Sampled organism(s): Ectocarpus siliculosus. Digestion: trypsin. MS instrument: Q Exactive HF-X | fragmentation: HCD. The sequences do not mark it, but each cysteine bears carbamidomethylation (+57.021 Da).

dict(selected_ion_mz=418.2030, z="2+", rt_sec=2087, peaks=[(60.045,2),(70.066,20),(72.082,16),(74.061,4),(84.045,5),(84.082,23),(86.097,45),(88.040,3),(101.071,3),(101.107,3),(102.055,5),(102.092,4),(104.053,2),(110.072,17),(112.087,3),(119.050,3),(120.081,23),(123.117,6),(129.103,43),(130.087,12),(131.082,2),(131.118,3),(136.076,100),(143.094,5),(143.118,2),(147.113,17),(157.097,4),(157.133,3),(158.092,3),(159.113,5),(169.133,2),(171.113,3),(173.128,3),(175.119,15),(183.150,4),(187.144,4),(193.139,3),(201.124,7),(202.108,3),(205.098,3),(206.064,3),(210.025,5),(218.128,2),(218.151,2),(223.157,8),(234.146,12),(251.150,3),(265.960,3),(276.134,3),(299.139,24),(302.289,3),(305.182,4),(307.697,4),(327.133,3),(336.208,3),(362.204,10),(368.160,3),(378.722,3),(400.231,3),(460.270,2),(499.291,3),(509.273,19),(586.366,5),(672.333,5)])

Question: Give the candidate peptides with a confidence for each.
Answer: YYFGASK (very strong)

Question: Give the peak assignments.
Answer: imm. S 60.045 | imm. K-NH3 84.082 | imm. K 101.107 | imm. F 120.081 | y1-H2O 129.103 | y1-NH3 130.087 | imm. Y 136.076 | y1 147.113 | int(FG) 205.098 | y2 234.146 | int(FGA) 276.134 | a2 299.139 | y3 305.182 | b2 327.133 | y4 362.204 | int(YFG) 368.160 | y5 509.273 | y6 672.333

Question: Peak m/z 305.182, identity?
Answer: The identity of the m/z 305.182 peak is y3: the last 3 residues (ASK), charge 1+.

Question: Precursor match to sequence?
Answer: The calculated m/z equals 418.2029; accordingly, the error equals +0.3 ppm.

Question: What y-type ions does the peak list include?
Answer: y1, y2, y3, y4, y5 and y6.